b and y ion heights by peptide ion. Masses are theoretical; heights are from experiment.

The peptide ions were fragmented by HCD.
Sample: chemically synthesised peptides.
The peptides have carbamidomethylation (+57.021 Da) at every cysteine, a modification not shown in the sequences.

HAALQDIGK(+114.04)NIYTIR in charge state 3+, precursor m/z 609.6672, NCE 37
175.119	300 = y1
209.103	609 = b2
261.145	50 = b5++
280.140	390 = b3
288.203	110 = y2
318.659	30 = b6++
389.251	270 = y3
393.224	400 = b4
511.293	20 = y7++
521.283	200 = b5
552.314	909 = y4
636.310	789 = b6
665.398	440 = y5
749.394	180 = b7
779.441	999 = y6
806.416	100 = b8
1021.579	190 = y7
1048.553	30 = b9
1078.600	549 = y8
1191.684	60 = y9
1306.711	70 = y10

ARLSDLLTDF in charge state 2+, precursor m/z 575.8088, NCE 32
166.086	679 = y1
228.146	30 = b2
281.113	589 = y2
328.690	40 = b6++
341.230	10 = b3
382.161	100 = y3
385.232	20 = b7++
428.262	30 = b4
435.756	110 = b8++
493.269	10 = b9++
495.245	10 = y4
543.289	579 = b5
656.373	999 = b6
769.457	729 = b7
870.504	300 = b8
985.531	420 = b9

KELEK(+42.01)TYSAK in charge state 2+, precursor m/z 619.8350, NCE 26
147.113	284 = y1
218.150	168 = y2
258.145	126 = b2
305.182	221 = y3
371.229	137 = b3
468.245	158 = y4
491.266	53 = y8++
500.271	126 = b4
511.264	42 = b8++
546.782	21 = b9++
569.293	242 = y5
670.377	95 = b5
739.398	347 = y6
771.425	105 = b6
868.441	389 = y7
934.488	137 = b7
981.525	999 = y8
1021.520	147 = b8
1092.557	326 = b9
1110.568	988 = y9